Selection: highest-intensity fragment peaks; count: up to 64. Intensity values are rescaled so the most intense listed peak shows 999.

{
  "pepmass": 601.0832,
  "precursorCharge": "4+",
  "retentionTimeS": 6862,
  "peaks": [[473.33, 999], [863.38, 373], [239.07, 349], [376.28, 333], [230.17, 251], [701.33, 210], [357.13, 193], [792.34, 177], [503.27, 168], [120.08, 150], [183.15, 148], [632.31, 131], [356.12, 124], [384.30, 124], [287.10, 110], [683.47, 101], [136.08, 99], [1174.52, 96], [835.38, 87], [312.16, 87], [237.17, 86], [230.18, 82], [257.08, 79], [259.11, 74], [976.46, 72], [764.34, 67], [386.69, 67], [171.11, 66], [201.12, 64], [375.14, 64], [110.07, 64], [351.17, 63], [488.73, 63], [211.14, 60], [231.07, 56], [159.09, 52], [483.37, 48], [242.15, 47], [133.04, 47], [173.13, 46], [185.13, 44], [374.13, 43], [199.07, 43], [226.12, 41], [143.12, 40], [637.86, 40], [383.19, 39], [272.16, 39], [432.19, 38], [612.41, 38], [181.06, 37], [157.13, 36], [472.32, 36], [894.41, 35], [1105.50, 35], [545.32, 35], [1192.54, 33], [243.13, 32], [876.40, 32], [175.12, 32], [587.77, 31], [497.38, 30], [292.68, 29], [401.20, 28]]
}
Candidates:
* (tmt)-GTDEC(cam)AIESIAVAATPIPK(tmt) (99%)
Elemental formula: C99[13C]8H179N23[15N]2O34S; Precursor error: +2.5 ppm; Cleavages seen: 10 of 18; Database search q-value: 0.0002; Organism: Homo sapiens; Precursor neutral mass: 2400.304 Da; Stretches of unproven order: G1-D3, I10-T15, P16-I17
Peak annotations:
C(cam) immonium 133.04
int. AV-CO 143.12
int. AI-CO 157.13
int. AV 171.11
int. SI-CO 173.13
int. PI-CO 183.15
int. AI 185.13
int. SI 201.12
int. PI 211.14
whole tag 230.17
y2^2 237.17
int. AVA 242.15
int. IE 243.13
int. SIA 272.16
y1 376.28
int. AIES 401.20
y2 473.33
b3 503.27
b4 632.31
y4 683.47
a5 764.34
b5 792.34
a6 835.38
b6 863.38
b7 976.46
b8 1105.50
b9-H2O 1174.52
b9 1192.54

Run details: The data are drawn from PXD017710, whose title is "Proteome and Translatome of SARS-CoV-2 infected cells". The sample was prepared from Homo sapiens. Protease for the digest: trypsin. Spectra were recorded on Q Exactive HF using HCD fragmentation.